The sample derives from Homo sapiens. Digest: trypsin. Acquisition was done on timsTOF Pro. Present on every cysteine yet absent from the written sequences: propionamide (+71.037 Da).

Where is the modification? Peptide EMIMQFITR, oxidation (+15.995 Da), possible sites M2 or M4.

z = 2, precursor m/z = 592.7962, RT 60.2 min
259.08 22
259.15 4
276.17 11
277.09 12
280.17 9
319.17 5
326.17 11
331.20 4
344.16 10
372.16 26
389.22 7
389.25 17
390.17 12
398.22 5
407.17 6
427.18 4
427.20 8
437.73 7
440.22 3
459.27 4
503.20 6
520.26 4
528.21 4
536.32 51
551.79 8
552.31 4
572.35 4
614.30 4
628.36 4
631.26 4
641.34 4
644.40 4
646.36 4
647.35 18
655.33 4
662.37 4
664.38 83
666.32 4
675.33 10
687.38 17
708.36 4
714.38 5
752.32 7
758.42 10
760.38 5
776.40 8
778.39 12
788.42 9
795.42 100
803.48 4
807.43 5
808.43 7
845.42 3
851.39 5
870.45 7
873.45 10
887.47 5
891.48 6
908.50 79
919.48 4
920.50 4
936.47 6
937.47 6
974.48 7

M2 bears the modification, and the peptide is EM[+15.9949]IMQFITR. M2, not M4, is consistent with b3+ at 390.17, y6+ at 795.42 and y7+ at 908.50.

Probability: 0.99
Annotation:
y6+: 795.42
y5+: 664.38
y7+: 908.50
y4+: 536.32
b3-H2O+: 372.16
b2-H2O+: 259.08
y5-NH3+: 647.35
y3+: 389.25
b3+: 390.17
b2+: 277.09
y6-NH3+: 778.39
y2+: 276.17
b3-CH4SO+: 326.17
internal-MQF: 407.17
y7-NH3+: 891.48
b4-H2O+: 503.20
y6++: 398.22
b5-H2O+: 631.26
y5-H2O+: 646.36
internal-IMQF: 520.26
b7-CH4SO+: 845.42